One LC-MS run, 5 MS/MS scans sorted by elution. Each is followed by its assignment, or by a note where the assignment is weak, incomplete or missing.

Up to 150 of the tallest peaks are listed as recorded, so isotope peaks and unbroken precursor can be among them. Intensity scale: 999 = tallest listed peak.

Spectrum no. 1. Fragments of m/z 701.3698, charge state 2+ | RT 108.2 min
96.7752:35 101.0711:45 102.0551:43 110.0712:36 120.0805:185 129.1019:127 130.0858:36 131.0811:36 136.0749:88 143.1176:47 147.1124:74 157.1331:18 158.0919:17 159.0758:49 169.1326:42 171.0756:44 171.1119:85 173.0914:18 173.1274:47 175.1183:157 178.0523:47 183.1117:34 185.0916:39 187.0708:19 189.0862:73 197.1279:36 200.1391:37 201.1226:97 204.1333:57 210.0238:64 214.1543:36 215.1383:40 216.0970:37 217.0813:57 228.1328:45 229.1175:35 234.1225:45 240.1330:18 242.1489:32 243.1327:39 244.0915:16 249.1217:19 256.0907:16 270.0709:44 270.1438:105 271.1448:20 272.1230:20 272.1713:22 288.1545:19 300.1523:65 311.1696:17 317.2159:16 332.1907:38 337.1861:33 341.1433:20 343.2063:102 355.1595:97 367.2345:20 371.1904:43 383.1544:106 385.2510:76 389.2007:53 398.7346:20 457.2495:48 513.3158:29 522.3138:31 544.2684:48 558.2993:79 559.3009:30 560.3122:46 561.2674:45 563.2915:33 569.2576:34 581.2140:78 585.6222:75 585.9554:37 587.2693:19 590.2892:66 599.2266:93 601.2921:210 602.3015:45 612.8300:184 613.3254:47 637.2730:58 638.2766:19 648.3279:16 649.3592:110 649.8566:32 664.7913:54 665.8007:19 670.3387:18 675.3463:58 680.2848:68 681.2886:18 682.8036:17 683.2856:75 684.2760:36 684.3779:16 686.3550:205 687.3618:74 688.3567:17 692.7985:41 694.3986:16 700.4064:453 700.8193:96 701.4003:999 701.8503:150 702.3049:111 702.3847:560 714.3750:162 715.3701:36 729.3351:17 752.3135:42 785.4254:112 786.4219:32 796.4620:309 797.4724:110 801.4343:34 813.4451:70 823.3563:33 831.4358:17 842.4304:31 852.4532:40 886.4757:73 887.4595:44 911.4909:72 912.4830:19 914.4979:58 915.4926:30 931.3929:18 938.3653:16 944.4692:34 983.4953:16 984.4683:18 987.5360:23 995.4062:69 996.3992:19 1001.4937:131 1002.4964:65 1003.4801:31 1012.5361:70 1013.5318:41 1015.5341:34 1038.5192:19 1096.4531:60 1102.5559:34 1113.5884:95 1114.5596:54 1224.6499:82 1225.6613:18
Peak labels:
  147.1124 y1 +K
  204.1333 y2 +G
  332.1907 y4 +GA
  544.2684 y6 +PN[Deamidated]
  601.2921 y7 +G
  714.3750 y8 +L
  813.4451 y9 +V
  914.4979 y10 +T
  1015.5341 y11 +T
  1102.5559 y12 +S
  171.1119 b2 +LG
  300.1523 b3 +E
  688.3567 b7
  801.4343 b8 +L
  129.1019 y1-H2O
  130.0858 y1-NH3
  670.3387 b7-H2O
  143.1176 a2
  102.0551 imm. E
Peptide: LGESTTVLGPN[Deamidated]GAGK, 0.90
Neutral mass: 1400.725 Da
Order not shown by the fragments: L1-G2, P10-N11, G12-A13

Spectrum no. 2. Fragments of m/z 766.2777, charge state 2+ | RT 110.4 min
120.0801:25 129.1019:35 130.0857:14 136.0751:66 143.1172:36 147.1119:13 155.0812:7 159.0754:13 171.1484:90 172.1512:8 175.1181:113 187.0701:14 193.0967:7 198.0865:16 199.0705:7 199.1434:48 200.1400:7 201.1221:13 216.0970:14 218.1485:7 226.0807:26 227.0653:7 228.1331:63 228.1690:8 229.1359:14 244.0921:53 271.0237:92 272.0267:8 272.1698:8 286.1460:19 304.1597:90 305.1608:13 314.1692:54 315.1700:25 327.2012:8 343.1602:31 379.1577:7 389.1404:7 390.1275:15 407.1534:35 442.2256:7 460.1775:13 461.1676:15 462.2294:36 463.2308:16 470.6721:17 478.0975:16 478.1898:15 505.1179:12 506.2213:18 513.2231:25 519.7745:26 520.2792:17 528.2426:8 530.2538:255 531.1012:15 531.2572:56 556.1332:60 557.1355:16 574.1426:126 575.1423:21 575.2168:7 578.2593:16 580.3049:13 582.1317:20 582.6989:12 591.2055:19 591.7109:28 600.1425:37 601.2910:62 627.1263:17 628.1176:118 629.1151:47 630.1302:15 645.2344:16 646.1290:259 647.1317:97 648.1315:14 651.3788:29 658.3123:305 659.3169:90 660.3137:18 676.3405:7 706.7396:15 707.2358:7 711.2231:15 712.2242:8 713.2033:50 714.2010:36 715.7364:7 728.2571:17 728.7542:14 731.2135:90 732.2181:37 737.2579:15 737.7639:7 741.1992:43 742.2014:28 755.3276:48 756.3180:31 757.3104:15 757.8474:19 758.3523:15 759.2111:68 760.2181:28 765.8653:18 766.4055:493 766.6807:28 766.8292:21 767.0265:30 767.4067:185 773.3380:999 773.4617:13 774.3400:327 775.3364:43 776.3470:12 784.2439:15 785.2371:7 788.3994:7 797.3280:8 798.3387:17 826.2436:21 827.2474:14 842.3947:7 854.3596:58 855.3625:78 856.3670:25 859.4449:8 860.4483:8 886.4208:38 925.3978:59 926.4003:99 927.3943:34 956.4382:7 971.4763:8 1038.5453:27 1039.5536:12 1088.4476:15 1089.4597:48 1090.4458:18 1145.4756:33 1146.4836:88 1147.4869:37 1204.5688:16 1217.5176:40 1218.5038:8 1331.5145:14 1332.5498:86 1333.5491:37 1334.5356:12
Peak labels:
  175.1181 y1 +R
  304.1597 y2 +E
  530.2538 y4 +PE
  601.2910 y5 +A
  658.3123 y6 +G
  773.3380 y7 +D
  886.4208 y8 +I
  244.0921 b2 +QD
  407.1534 b3 +Y
  478.1898 b4 +A
  646.1290 b5 +D[Cation:Fe]
  759.2111 b6 +I
  286.1460 y2-H2O
  513.2231 y4-NH3
  755.3276 y7-H2O
  756.3180 y7-NH3
  226.0807 b2-H2O
  227.0653 b2-NH3
  389.1404 b3-H2O
  390.1275 b3-NH3
  460.1775 b4-H2O
  461.1676 b4-NH3
  628.1176 b5-H2O
  741.1992 b6-H2O
  216.0970 a2
  379.1577 a3
  731.2135 a6
  136.0751 imm. Y
  305.1608 y2 iso1
  531.2572 y4 iso1
  629.1151 b5-H2O iso1
  647.1317 b5 iso1
  648.1315 b5 iso2
  659.3169 y6 iso1
  732.2181 a6 iso1
  742.2014 b6-H2O iso1
  760.2181 b6 iso1
  774.3400 y7 iso1
  775.3364 y7 iso2
Peptide: QDYADIDGAPEER with an iron(III) ion in place of three protons (+52.911 Da) (unlocalised), 0.90
Neutral mass: 1530.541 Da

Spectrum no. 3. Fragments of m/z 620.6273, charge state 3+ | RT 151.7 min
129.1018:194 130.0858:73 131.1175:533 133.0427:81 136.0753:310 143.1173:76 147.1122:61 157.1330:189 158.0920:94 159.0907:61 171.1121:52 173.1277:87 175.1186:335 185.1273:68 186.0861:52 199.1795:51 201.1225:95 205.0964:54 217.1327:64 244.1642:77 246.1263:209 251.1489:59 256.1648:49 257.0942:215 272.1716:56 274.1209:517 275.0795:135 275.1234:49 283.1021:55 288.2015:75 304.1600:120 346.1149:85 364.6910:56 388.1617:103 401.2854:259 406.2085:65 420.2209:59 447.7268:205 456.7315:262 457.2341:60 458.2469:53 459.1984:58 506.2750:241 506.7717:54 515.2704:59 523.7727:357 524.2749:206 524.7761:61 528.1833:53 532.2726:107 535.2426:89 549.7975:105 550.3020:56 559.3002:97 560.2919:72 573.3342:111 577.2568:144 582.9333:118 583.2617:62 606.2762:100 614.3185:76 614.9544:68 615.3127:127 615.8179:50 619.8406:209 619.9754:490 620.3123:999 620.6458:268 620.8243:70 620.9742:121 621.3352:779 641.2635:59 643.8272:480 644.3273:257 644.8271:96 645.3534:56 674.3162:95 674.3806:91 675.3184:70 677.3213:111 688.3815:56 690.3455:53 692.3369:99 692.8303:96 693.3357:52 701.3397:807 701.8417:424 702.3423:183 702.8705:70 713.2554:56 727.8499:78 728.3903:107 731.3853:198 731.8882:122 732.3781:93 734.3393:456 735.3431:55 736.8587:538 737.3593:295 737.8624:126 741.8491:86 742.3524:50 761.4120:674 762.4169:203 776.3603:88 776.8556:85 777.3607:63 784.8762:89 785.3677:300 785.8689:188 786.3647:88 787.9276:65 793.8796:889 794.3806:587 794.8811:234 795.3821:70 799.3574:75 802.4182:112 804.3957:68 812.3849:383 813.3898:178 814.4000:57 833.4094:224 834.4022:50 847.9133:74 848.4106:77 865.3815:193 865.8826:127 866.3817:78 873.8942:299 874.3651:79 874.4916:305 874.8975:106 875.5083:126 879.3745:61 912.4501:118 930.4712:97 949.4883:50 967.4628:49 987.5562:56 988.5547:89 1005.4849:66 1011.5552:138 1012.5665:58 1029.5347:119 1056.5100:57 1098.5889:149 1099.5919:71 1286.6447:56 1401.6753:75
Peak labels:
  175.1186 y1 +R
  288.2015 y2 +L
  401.2854 y3 +L
  573.3342 y5 +GD
  674.3806 y6 +T
  761.4120 y7 +S
  874.4916 y8 +L
  1011.5552 y9 +H
  506.2750 y9²⁺
  1098.5889 y10 +S
  549.7975 y10²⁺
  615.3127 y11²⁺ +M
  1286.6447 y12 +G
  643.8272 y12²⁺
  1401.6753 y13 +N[Deamidated]
  701.3397 y13²⁺
  736.8587 y14²⁺ +A
  793.8796 y15²⁺ +N
  873.8942 y16²⁺ +C[Carbamidomethyl]
  582.9333 y16³⁺
  274.1209 b2 +LC[Carbamidomethyl]
  388.1617 b3 +N
  459.1984 b4 +A
  158.0920 y1-NH3
  692.3369 y13-H2O²⁺
  727.8499 y14-H2O²⁺
  784.8762 y15-H2O²⁺
  785.3677 y15-NH3²⁺
  865.3815 y16-NH3²⁺
  246.1263 a2
  614.9544 parent-NH3³⁺
  173.1277 int LS-CO
  186.0861 int NA
  201.1225 int LS
  251.1489 int HL
  275.0795 int C[Carbamidomethyl]N
  346.1149 int C[Carbamidomethyl]NA
  133.0427 imm. C(cam)
  275.1234 b2 iso1
  506.7717 y9²⁺ iso1
  550.3020 y10²⁺ iso1
  615.8179 y11²⁺ iso1
  644.3273 y12²⁺ iso1
  644.8271 y12²⁺ iso2
  701.8417 y13²⁺ iso1
  702.3423 y13²⁺ iso2
  737.3593 y14²⁺ iso1
  737.8624 y14²⁺ iso2
  762.4169 y7 iso1
  785.8689 y15-NH3²⁺ iso1
  786.3647 y15-NH3²⁺ iso2
  794.3806 y15²⁺ iso1
  794.8811 y15²⁺ iso2
  795.3821 y15²⁺ iso3
  865.8826 y16-NH3²⁺ iso1
  866.3817 y16-NH3²⁺ iso2
  1012.5665 y9 iso1
  1099.5919 y10 iso1
Peptide: LC[Carbamidomethyl]NAN[Deamidated]GMSHLSTGDLLR, 0.99
Neutral mass: 1858.860 Da
Order not shown by the fragments: G13-D14

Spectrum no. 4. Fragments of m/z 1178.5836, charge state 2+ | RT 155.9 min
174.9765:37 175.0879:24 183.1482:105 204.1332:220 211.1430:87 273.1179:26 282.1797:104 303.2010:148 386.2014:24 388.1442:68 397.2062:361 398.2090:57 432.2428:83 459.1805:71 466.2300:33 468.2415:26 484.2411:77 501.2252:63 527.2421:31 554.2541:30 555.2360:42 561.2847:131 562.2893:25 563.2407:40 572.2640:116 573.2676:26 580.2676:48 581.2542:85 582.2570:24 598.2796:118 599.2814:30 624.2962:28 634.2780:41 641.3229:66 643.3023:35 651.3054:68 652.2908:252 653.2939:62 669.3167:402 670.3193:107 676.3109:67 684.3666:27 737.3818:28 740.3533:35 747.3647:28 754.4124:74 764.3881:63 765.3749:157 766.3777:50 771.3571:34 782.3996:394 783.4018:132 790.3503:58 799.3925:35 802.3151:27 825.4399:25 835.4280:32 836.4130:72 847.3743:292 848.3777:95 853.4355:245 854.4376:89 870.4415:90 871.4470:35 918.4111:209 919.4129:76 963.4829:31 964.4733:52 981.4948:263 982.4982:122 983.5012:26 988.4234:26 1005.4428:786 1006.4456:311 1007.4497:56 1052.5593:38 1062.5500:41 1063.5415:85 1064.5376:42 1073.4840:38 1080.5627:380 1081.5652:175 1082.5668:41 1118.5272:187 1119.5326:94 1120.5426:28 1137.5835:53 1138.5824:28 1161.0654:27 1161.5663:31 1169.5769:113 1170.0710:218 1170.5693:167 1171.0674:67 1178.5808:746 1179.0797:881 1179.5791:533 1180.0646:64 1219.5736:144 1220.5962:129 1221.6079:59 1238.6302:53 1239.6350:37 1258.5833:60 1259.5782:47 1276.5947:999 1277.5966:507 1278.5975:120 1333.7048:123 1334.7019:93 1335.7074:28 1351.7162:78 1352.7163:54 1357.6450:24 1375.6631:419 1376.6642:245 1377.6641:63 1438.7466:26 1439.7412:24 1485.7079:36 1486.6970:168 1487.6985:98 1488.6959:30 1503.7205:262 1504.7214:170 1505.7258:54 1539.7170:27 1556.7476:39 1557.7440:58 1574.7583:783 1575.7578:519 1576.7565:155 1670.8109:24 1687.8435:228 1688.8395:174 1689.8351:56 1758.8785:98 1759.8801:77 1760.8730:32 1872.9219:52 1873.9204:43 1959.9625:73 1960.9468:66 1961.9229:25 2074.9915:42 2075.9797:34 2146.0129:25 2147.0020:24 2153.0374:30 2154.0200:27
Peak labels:
  204.1332 y2 +GK
  303.2010 y3 +V
  432.2428 y4 +E
  561.2847 y5 +E
  676.3109 y6 +D
  790.3503 y7 +N
  847.3743 y8 +G
  918.4111 y9 +A
  1005.4428 y10 +S
  1118.5272 y11 +I
  1219.5736 y12 +T
  1276.5947 y13 +G
  1375.6631 y14 +V
  1503.7205 y15 +Q
  1574.7583 y16 +A
  1687.8435 y17 +I
  1758.8785 y18 +A
  1872.9219 y19 +N
  1959.9625 y20 +S
  2074.9915 y21 +D
  2146.0129 y22 +A
  211.1430 b2 +PI
  282.1797 b3 +A
  397.2062 b4 +D
  484.2411 b5 +S
  598.2796 b6 +N
  669.3167 b7 +A
  782.3996 b8 +I
  853.4355 b9 +A
  981.4948 b10 +Q
  1080.5627 b11 +V
  1137.5835 b12 +G
  1238.6302 b13 +T
  1351.7162 b14 +I
  1438.7466 b15 +S
  2153.0374 b22
  988.4234 y10-NH3
  1258.5833 y13-H2O
  1357.6450 y14-H2O
  1485.7079 y15-H2O
  1486.6970 y15-NH3
  1556.7476 y16-H2O
  1557.7440 y16-NH3
  1670.8109 y17-NH3
  466.2300 b5-H2O
  580.2676 b6-H2O
  581.2542 b6-NH3
  651.3054 b7-H2O
  652.2908 b7-NH3
  764.3881 b8-H2O
  765.3749 b8-NH3
  835.4280 b9-H2O
  836.4130 b9-NH3
  963.4829 b10-H2O
  964.4733 b10-NH3
  1062.5500 b11-H2O
  1063.5415 b11-NH3
  1333.7048 b14-H2O
  183.1482 a2
  641.3229 a7
  825.4399 a9
  1169.5769 parent-H2O²⁺
  1170.0710 parent-NH3²⁺
  1178.5808 parent²⁺
  273.1179 int SNA
  386.2014 int SNAI
  388.1442 int ADSN
  398.2090 b4 iso1
  562.2893 y5 iso1
  582.2570 b6-NH3 iso1
  599.2814 b6 iso1
  653.2939 b7-NH3 iso1
  670.3193 b7 iso1
  766.3777 b8-NH3 iso1
  783.4018 b8 iso1
  848.3777 y8 iso1
  854.4376 b9 iso1
  919.4129 y9 iso1
  982.4982 b10 iso1
  983.5012 b10 iso2
  1006.4456 y10 iso1
  1007.4497 y10 iso2
  1064.5376 b11-NH3 iso1
  1081.5652 b11 iso1
  1082.5668 b11 iso2
  1119.5326 y11 iso1
  1120.5426 y11 iso2
  1138.5824 b12 iso1
  1170.5693 parent-NH3²⁺ iso1
  1171.0674 parent-NH3²⁺ iso2
  1179.0797 parent²⁺ iso1
  1179.5791 parent²⁺ iso2
  1239.6350 b13 iso1
  1259.5782 y13-H2O iso1
  1277.5966 y13 iso1
  1278.5975 y13 iso2
  1334.7019 b14-H2O iso1
  1335.7074 b14-H2O iso2
  1352.7163 b14 iso1
  1376.6642 y14 iso1
  1377.6641 y14 iso2
  1439.7412 b15 iso1
  1487.6985 y15-NH3 iso1
  1488.6959 y15-NH3 iso2
  1504.7214 y15 iso1
  1505.7258 y15 iso2
  1575.7578 y16 iso1
  1576.7565 y16 iso2
  1688.8395 y17 iso1
  1689.8351 y17 iso2
  1759.8801 y18 iso1
  1760.8730 y18 iso2
  1873.9204 y19 iso1
  2075.9797 y21 iso1
  2147.0020 y22 iso1
Peptide: PIADSNAIAQVGTISAGNDEEVGK, 0.99
Neutral mass: 2355.153 Da
Order not shown by the fragments: P1-I2, G23-K24

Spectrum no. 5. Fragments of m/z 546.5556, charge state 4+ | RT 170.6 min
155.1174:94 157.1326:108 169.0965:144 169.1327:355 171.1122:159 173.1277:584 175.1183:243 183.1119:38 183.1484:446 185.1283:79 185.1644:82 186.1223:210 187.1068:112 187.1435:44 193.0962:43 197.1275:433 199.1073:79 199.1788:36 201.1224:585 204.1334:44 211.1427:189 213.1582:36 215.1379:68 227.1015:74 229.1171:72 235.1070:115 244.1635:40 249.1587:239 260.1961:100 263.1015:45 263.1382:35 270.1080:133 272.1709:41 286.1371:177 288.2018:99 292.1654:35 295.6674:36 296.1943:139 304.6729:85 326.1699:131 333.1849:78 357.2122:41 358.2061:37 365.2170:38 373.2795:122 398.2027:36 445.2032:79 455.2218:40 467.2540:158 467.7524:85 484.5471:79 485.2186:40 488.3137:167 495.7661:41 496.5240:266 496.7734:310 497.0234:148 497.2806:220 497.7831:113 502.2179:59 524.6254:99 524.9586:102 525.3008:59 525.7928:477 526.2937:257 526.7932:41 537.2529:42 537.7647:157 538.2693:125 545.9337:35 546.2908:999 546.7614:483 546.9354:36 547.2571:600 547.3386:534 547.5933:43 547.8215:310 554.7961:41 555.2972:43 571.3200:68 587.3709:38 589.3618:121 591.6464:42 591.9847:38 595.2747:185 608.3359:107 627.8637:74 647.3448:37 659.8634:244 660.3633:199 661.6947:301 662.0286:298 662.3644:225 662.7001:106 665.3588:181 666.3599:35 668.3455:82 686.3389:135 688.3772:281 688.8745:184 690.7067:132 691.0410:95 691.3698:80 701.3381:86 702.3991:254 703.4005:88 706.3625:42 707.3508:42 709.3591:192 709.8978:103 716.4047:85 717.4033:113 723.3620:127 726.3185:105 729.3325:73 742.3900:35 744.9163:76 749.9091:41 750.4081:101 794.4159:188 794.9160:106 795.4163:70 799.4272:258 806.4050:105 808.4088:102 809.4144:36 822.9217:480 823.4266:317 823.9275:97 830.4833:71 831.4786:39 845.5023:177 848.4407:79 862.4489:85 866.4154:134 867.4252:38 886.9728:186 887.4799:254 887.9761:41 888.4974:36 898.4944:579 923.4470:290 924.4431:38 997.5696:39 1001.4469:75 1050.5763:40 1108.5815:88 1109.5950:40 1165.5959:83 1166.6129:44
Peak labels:
  260.1961 y2 +LK
  373.2795 y3 +L
  187.1435 y3²⁺
  587.3709 y5 +VD
  702.3991 y6 +D
  1050.5763 y8 +YK[Carbamidomethyl]
  525.7928 y8²⁺
  1165.5959 y9 +D
  688.3772 y11²⁺ +PI
  822.9217 y14²⁺ +PGD
  886.9728 y15²⁺ +K
  591.6464 y15³⁺
  661.6947 y17³⁺ +PI
  496.5240 y17⁴⁺
  690.7067 y18³⁺ +S
  201.1224 b2 +LS
  848.4407 b15²⁺
  183.1119 b2-H2O
  173.1277 a2
  270.1080 int PGD
  326.1699 int DPI
  398.2027 int KPGD
  608.3359 int PIKPGD
  496.7734 y17⁴⁺ iso1
  497.0234 y17⁴⁺ iso2
  526.2937 y8²⁺ iso1
  526.7932 y8²⁺ iso2
  591.9847 y15³⁺ iso1
  662.0286 y17³⁺ iso1
  662.3644 y17³⁺ iso2
  662.7001 y17³⁺ iso3
  688.8745 y11²⁺ iso1
  691.0410 y18³⁺ iso1
  691.3698 y18³⁺ iso2
  703.4005 y6 iso1
  823.4266 y14²⁺ iso1
  823.9275 y14²⁺ iso2
  887.4799 y15²⁺ iso1
  887.9761 y15²⁺ iso2
Peptide: LSPIKPGDPIDYK[Carbamidomethyl]DVDLLK, 0.35 or LSPIK[Carbamidomethyl]PGDPIDYKDVDLLK, 0.25 or LSPIKPGD[Carbamidomethyl]PIDYKDVDLLK, 0.10
Neutral mass: 2182.193 Da

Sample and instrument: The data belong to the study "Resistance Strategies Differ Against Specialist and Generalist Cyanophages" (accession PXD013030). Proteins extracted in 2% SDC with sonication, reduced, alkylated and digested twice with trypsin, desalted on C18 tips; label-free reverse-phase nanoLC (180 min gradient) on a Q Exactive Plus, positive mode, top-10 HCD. Conditions of this sample: organism: Synechococcus; treatment: cyanophage infection. Digestion enzyme: trypsin. Ions fragmented via HCD.